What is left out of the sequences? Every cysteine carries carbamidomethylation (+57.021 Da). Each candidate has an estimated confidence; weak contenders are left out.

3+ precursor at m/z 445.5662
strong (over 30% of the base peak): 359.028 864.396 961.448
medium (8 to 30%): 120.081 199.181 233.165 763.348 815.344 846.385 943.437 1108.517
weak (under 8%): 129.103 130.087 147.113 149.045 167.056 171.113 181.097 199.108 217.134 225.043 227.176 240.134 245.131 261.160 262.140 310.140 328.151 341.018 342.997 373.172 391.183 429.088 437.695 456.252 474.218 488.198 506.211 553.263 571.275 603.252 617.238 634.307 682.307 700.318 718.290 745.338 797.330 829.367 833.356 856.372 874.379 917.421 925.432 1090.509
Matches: {"IIFPTEKDEDK": 0.99}
Chemical formula: C60H95N13O21
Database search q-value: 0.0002
Observed mass: 1333.677 Da
Assignments:
120.08 → imm(F)
129.10 → y1-18
130.09 → y1-17
147.11 → y1
171.11 → PT-28 internal
181.10 → PT-18 internal
199.11 → PT internal
199.18 → a2
217.13 → FP-28 internal
227.18 → b2
233.17 → IF-28 internal
245.13 → FP internal
261.16 → IF internal
262.14 → y2
310.14 → PTE-18 internal
328.15 → PTE internal
373.17 → y3-18
391.18 → y3
474.22 → TEKD internal
488.20 → y4-18
506.21 → y4
571.28 → PTEKD internal
634.31 → y5
700.32 → PTEKDE internal
745.34 → y6-18
763.35 → y6
846.39 → y7-18
864.40 → y7
943.44 → y8-18
961.45 → y8
1090.51 → y9-18
1108.52 → y9

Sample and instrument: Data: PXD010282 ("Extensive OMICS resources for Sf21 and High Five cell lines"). Organisms in this study: Spodoptera frugiperda and Trichoplusia ni. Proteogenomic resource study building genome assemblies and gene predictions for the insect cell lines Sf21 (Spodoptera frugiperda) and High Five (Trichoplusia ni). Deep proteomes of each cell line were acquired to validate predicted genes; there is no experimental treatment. The digestion used trypsin. The software merged each recognised isotope cluster into one peak at charge 1.